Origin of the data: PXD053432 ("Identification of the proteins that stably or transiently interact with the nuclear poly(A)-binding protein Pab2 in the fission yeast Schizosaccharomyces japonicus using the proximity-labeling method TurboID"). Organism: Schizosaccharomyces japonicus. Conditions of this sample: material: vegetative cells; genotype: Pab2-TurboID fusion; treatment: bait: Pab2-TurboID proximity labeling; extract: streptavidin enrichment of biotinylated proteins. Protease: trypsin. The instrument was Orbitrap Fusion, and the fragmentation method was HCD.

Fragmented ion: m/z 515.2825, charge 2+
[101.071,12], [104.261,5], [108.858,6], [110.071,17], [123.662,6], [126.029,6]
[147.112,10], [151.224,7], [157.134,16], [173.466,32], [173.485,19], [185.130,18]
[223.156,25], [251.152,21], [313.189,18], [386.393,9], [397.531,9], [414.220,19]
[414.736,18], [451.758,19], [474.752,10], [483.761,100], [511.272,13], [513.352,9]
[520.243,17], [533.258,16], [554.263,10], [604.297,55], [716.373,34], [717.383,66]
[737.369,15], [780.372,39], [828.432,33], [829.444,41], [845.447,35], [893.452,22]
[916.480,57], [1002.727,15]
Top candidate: IAQLAEQEK, probability 0.99
Modified residues: none
Calculated mass: 1028.5502 Da
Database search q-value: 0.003
From protein: Ubiquitinated histone-like protein Uhp1 (obr1, B6K0X9)
Residues: 74-82
Cleavage: one end was not made by the enzyme
Order not shown by the fragments: E6-E8
Peak labels:
mz,ion
147.112,y1
533.258,y4
604.297,y5
717.383,y6
845.447,y7
916.480,y8
185.130,b2
313.189,b3
414.220,y7-H2O(2+)
157.134,a2
101.071,imm. Q